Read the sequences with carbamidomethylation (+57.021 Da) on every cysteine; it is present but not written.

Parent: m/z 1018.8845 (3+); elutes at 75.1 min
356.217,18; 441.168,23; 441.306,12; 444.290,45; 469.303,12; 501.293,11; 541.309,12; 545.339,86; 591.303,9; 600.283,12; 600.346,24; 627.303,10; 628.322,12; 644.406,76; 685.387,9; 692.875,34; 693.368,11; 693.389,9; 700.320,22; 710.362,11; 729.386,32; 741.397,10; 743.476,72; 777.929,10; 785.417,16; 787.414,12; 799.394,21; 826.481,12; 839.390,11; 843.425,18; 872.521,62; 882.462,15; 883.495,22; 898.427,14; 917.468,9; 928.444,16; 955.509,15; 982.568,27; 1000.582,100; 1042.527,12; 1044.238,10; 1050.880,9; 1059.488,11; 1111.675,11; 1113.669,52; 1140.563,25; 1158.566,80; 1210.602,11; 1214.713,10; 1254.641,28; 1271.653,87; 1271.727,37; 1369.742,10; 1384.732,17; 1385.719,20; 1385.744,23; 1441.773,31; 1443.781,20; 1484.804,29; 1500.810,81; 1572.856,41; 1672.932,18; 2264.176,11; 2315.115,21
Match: LLELMENTDVIIVAGGDGTLQEVVTGVLR 99%
PTMs: none; Chemical formula: C133H228N34O45S; Monoisotopic mass: 3053.6319 Da; Precursor mass error: -0.1 ppm; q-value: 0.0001; Source protein: Acylglycerol kinase, mitochondrial (AGK, Q53H12); Order not shown by the fragments: L1-E3, T8-D9, V13-A14, G16-D17, G26-R29
Fragment matches:
* 356.217 = b3+
* 441.306 = a4+
* 444.290 = y4+
* 469.303 = b4+
* 545.339 = y5+
* 600.346 = b5+
* 644.406 = y6+
* 729.386 = b6+
* 743.476 = y7+
* 843.425 = b7+
* 872.521 = y8+
* 883.495 = y18-H2O++
* 982.568 = y9-H2O+
* 1000.582 = y9+
* 1059.488 = b9+
* 1113.669 = y10+
* 1140.563 = b10-H2O+
* 1158.566 = b10+
* 1214.713 = y11+
* 1254.641 = b11-NH3+
* 1271.653 = b11+
* 1271.727 = y12+
* 1369.742 = y13-NH3+
* 1384.732 = b12+
* 1385.744 = b12+ iso1
* 1443.781 = y14+
* 1500.810 = y15+

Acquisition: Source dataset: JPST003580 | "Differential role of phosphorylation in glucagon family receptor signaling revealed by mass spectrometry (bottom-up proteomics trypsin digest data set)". The sample material stems from Homo sapiens. Conditions of this sample: strain: FreeStyle 293-F; material: cells; treatment: biotinylated GCGR antagonist; dose: 1 µM; time: 10 min. Digest: trypsin.